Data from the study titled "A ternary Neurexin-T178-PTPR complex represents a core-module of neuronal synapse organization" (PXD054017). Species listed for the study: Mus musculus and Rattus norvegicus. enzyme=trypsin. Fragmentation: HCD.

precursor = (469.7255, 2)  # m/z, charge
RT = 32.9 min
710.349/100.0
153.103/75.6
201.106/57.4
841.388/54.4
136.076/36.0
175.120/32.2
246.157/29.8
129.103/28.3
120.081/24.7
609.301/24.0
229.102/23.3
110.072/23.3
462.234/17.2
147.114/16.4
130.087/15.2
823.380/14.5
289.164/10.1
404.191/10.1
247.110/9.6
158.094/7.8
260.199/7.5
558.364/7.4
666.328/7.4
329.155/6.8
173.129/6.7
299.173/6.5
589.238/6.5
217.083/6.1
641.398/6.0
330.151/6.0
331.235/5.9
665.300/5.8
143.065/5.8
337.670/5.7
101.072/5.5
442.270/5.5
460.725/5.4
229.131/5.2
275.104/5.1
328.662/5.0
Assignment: PMTFSEAR, 99%
PTMs: none; Precursor mass error: +3.9 ppm; Matched intensity: 56%; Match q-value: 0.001; Neutral mass: 937.436 Da; Peptide ends: one end was not made by the enzyme; Residues whose order the peaks leave open: S5-E6
Identified fragments:
m/z 120.081: imm. F
m/z 158.094: y1-17
m/z 175.120: y1
m/z 201.106: a2
m/z 217.083: int. SE
m/z 229.102: b2
m/z 229.131: y2-17
m/z 246.157: y2
m/z 330.151: b3
m/z 460.725: prec-18^2+
m/z 462.234: y4
m/z 609.301: y5
m/z 710.349: y6
m/z 823.380: y7-18
m/z 841.388: y7